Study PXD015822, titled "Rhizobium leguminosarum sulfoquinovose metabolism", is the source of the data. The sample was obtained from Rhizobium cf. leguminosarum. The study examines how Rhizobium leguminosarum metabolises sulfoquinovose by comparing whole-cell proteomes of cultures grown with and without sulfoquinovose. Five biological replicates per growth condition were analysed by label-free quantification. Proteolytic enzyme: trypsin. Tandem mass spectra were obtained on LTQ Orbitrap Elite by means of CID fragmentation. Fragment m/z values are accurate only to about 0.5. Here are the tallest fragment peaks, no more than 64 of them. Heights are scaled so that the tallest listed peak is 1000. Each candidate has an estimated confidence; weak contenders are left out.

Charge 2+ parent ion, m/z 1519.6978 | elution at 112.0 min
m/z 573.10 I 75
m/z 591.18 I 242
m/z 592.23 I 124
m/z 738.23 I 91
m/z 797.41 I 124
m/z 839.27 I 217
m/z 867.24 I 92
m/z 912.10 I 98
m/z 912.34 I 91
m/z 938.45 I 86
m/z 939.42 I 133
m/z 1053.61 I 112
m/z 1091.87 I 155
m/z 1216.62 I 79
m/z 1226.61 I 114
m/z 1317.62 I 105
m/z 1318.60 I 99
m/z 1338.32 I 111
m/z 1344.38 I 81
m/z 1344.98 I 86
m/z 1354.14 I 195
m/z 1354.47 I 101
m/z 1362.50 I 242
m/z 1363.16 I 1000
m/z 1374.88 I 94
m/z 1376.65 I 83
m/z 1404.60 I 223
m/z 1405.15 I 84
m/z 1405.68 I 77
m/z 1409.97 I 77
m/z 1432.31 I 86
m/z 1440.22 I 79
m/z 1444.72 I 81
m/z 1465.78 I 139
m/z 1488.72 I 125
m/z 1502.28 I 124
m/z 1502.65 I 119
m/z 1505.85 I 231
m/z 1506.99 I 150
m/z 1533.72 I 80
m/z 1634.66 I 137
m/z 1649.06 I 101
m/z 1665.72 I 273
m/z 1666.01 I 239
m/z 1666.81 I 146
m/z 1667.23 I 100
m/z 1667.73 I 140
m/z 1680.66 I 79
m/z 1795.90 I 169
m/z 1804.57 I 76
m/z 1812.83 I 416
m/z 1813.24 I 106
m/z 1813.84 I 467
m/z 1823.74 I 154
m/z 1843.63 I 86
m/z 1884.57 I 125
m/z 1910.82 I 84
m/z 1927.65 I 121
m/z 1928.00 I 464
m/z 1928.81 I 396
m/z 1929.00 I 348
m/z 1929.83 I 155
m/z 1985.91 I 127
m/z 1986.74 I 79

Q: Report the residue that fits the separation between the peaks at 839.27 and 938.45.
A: The gap is 99.18, which matches valine (V), residue mass 99.07.

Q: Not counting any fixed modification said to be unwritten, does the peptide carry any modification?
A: Reportable modification: yes; carbamidomethylation on C14.

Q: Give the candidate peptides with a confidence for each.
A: GQEPGTDAEILDFC[Carbamidomethyl]TSTYDVTFPIFSK (99%)

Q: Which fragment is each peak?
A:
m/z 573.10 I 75 y5-H2O
m/z 591.18 I 242 y5
m/z 592.23 I 124 y5 isotope
m/z 738.23 I 91 b8-H2O or y6
m/z 797.41 I 124 ?
m/z 839.27 I 217 y7
m/z 867.24 I 92 b9-H2O
m/z 912.10 I 98 ?
m/z 912.34 I 91 ?
m/z 938.45 I 86 y8
m/z 939.42 I 133 ?
m/z 1053.61 I 112 y9
m/z 1091.87 I 155 ?
m/z 1216.62 I 79 y10
m/z 1226.61 I 114 b12
m/z 1317.62 I 105 y11
m/z 1318.60 I 99 y11 isotope
m/z 1338.32 I 111 ?
m/z 1344.38 I 81 ?
m/z 1344.98 I 86 ?
m/z 1354.14 I 195 ?
m/z 1354.47 I 101 ?
m/z 1362.50 I 242 ?
m/z 1363.16 I 1000 ?
m/z 1374.88 I 94 ?
m/z 1376.65 I 83 ?
m/z 1404.60 I 223 y12
m/z 1405.15 I 84 ?
m/z 1405.68 I 77 ?
m/z 1409.97 I 77 ?
m/z 1432.31 I 86 ?
m/z 1440.22 I 79 ?
m/z 1444.72 I 81 ?
m/z 1465.78 I 139 ?
m/z 1488.72 I 125 y13-NH3
m/z 1502.28 I 124 ?
m/z 1502.65 I 119 ?
m/z 1505.85 I 231 y13
m/z 1506.99 I 150 y13 isotope
m/z 1533.72 I 80 b14
m/z 1634.66 I 137 b15
m/z 1649.06 I 101 ?
m/z 1665.72 I 273 y14
m/z 1666.01 I 239 ?
m/z 1666.81 I 146 ?
m/z 1667.23 I 100 ?
m/z 1667.73 I 140 ?
m/z 1680.66 I 79 ?
m/z 1795.90 I 169 ?
m/z 1804.57 I 76 b17-H2O
m/z 1812.83 I 416 y15
m/z 1813.24 I 106 ?
m/z 1813.84 I 467 ?
m/z 1823.74 I 154 ?
m/z 1843.63 I 86 ?
m/z 1884.57 I 125 ?
m/z 1910.82 I 84 y16-NH3
m/z 1927.65 I 121 ?
m/z 1928.00 I 464 y16
m/z 1928.81 I 396 y16 isotope
m/z 1929.00 I 348 ?
m/z 1929.83 I 155 ?
m/z 1985.91 I 127 b18
m/z 1986.74 I 79 b18 isotope

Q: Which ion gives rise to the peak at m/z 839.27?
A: The ion y7 accounts for m/z 839.27: the last 7 residues (TFPIFSK), charge 1+.

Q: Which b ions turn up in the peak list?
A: b12, b14, b15 and b18.